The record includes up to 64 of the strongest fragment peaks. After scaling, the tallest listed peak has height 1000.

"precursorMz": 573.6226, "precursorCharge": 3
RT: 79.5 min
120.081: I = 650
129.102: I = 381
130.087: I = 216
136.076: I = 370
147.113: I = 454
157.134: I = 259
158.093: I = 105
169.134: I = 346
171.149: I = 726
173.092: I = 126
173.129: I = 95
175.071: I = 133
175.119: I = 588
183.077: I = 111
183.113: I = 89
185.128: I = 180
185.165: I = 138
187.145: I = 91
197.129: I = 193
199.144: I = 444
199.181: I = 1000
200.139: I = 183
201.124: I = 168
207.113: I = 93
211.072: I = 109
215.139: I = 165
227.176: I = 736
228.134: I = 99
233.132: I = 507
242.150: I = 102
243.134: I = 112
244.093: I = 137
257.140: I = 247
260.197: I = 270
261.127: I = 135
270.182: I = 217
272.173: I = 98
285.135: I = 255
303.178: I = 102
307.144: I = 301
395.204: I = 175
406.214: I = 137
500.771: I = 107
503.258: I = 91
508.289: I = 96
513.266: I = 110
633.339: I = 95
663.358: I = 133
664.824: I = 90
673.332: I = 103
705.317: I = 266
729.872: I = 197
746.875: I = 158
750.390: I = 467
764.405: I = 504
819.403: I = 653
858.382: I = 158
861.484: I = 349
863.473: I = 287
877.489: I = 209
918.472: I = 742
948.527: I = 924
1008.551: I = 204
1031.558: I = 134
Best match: M(ox)LLETDHINQIGYR
How sure: 0.99
Formula: C74H119N21O24S | Mass error: +0.1 ppm | Explained intensity: 20% | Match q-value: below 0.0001 | Neutral mass: 1717.846 Da
Fragment annotation:
m/z 175.119: y1
m/z 395.204: y3
m/z 508.289: y4
m/z 750.390: y6
m/z 863.473: y7
m/z 500.771: y8++
m/z 673.332: y11++
m/z 729.872: y12++
m/z 261.127: b2
m/z 503.258: b4
m/z 158.093: y1-NH3
m/z 197.129: b2-CH4SO
m/z 233.132: a2
m/z 136.076: Imm-Y

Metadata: Sample: Homo sapiens. Cell lysates (1 mg protein) enriched on multiplexed kinase inhibitor beads, eluted, reduced/alkylated, trypsin digested, C18 desalted; 120-min C18 nanoLC gradient, Orbitrap DDA (HCD, 20 dependent scans). The sample: strain: MOLM-14; material: cells; genotype: NRAS G12C; extract: multiplexed kinase inhibitor bead enrichment. Proteins were cut into peptides with trypsin. For these measurements the instrument was Q Exactive HF and fragmentation was done by HCD.